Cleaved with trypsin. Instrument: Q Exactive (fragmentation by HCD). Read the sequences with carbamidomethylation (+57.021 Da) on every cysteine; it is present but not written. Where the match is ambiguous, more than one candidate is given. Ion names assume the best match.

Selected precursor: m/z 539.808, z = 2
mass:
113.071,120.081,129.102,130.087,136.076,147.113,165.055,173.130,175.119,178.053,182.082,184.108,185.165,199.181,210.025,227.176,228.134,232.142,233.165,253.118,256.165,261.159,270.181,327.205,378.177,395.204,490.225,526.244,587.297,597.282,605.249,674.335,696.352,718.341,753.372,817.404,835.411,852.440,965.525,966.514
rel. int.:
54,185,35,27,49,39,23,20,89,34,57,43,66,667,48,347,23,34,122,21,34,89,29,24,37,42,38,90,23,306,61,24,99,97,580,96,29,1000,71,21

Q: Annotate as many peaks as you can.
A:
852.440 → y8
199.181 → a2
753.372 → y7
227.176 → b2
597.282 → y5
696.352 → y6
526.244 → y4
175.119 → y1
965.525 → y9
136.076 → imm. Y
395.204 → y3
378.177 → y3-NH3
256.165 → internal VGV
232.142 → y2
270.181 → internal IVG
835.411 → y8-NH3
327.205 → internal VGVA
228.134 → internal GVA

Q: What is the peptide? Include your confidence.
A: IIVGVAMYGR, 0.99

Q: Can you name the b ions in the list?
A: b2.

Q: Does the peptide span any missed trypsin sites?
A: It has none.

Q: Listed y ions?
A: y1, y2, y3, y4, y5, y6, y7, y8 and y9.